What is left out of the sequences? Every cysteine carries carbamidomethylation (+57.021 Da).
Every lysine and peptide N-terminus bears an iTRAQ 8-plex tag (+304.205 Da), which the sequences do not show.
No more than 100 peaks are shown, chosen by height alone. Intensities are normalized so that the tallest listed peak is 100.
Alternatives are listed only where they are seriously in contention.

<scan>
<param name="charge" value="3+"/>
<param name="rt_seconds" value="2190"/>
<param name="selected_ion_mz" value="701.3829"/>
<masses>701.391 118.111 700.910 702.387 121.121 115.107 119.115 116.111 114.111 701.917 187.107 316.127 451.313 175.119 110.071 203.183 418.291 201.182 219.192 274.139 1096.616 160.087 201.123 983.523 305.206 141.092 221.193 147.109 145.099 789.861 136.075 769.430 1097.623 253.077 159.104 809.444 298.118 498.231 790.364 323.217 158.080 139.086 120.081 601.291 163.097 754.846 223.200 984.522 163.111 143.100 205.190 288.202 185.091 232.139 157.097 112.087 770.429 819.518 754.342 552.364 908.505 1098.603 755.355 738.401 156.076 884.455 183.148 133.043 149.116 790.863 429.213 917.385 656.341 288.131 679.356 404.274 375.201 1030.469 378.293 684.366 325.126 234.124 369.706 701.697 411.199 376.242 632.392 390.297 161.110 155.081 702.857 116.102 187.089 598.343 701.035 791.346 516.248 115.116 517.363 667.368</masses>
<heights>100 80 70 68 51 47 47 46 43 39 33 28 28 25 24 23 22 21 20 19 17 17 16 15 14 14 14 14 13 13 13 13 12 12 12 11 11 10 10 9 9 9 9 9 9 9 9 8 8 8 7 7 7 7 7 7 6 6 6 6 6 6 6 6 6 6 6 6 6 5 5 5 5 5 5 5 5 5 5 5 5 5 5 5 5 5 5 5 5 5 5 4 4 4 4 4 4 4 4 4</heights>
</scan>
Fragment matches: y1 (451.313); y2 (552.364); y5 (819.518); b3 (667.368); b4 (738.401); b5 (809.444); b6 (908.505); Imm-C(cam) (133.043); reporter ion (114.111); reporter ion (115.107); reporter ion (115.116); reporter ion (116.102); reporter ion (116.111); reporter ion (118.111); reporter ion (119.115); reporter ion (121.121)
Sequences that fit:
* SFQAAVCTNPGLTK (confidence 85%)
Mods: only the fixed ones
Chemical formula: C78[13C]14H152N24[15N]2O27S
Precursor error: -8.7 ppm
Matched intensity: 27%
Cleavages seen: 7 of 13
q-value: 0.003
Protein: Kazal-type proteinase inhibitor (Q673H2)
Residues: 149-162
Taxon: Penaeus vannamei
Precursor neutral mass: 2101.127 Da
Peptide ends: one end was not made by the enzyme

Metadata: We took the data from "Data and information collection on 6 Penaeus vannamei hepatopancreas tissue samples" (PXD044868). Sample from Penaeus vannamei. Conditions of this sample: material: hepatopancreas; treatment: white spot syndrome virus infection; time: 12 h post infection. The peptides result from digestion with trypsin. Measurements were performed with Q Exactive HF as the instrument.